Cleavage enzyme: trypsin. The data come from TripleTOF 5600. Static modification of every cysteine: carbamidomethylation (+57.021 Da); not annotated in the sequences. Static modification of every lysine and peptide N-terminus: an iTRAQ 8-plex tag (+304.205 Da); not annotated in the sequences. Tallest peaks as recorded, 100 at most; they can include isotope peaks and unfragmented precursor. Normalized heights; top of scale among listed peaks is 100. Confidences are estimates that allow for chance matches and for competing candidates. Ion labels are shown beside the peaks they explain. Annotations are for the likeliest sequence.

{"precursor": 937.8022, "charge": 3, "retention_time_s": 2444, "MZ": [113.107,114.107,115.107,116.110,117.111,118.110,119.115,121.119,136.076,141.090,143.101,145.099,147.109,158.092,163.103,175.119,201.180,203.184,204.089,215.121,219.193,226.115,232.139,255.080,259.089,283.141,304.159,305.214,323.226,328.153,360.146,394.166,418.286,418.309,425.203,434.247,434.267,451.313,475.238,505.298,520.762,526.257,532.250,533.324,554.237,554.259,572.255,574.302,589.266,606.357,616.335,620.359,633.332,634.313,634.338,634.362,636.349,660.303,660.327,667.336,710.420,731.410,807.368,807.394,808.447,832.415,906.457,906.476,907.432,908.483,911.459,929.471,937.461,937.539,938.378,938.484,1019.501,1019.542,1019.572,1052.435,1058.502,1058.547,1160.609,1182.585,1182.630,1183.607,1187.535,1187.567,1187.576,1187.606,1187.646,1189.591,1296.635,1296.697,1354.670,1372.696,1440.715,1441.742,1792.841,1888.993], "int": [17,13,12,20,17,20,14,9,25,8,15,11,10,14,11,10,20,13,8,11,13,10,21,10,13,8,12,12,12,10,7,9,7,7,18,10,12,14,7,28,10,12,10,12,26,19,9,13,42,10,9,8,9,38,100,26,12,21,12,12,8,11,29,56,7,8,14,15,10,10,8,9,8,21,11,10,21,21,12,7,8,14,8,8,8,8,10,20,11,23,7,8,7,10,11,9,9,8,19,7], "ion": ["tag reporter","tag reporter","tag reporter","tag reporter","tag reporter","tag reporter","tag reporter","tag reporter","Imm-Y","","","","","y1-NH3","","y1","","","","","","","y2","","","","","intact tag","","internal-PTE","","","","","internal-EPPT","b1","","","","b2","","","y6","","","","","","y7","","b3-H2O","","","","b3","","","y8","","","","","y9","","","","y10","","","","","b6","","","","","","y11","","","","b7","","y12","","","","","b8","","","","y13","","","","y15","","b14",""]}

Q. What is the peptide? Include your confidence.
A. EAEPPTEELASGNYLVFAGGGGEGR
P(correct): 99%
Other possibilities: none close